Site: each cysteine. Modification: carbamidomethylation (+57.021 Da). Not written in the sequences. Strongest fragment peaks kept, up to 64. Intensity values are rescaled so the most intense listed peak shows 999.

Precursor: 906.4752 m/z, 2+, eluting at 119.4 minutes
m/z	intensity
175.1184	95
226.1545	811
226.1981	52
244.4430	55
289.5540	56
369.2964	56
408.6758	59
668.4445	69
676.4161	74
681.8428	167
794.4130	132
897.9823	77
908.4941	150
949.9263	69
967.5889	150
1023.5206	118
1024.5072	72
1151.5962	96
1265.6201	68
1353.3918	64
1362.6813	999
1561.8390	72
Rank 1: (pyro)-QLPKPNQDTMQILFR 0.99
Modified residues: cyclisation to pyroglutamate on the N-terminus | Chemical formula: C81H130N22O23S | Theoretical neutral mass: 1810.9400 Da | Error: -2.3 ppm | Matched intensity: 76% | Precursor neutral mass: 1810.936 Da | Order not shown by the fragments: Q1-L2, P3-K4, T9-M10, Q11-F14
Ion assignments: y1 (175.1184); int. PK (226.1545); y5 (676.4161); y11 2+ (681.8428); y13 2+ (794.4130); y7 (908.4941); y8 (1023.5206); y9 (1151.5962); y10 (1265.6201); y11 (1362.6813)

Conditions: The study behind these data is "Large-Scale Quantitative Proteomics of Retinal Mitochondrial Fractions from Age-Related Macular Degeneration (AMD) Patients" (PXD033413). Species: Homo sapiens. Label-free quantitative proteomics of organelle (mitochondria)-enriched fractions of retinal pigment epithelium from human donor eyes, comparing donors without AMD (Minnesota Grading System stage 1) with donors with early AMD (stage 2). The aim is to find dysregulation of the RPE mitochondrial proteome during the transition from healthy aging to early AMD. Recorded for this sample: material: retinal pigment epithelium, organelle-enriched fraction; clinical group: early AMD (Minnesota Grading System stage 2). Proteins were digested with trypsin. Acquired on Orbitrap Fusion Lumos.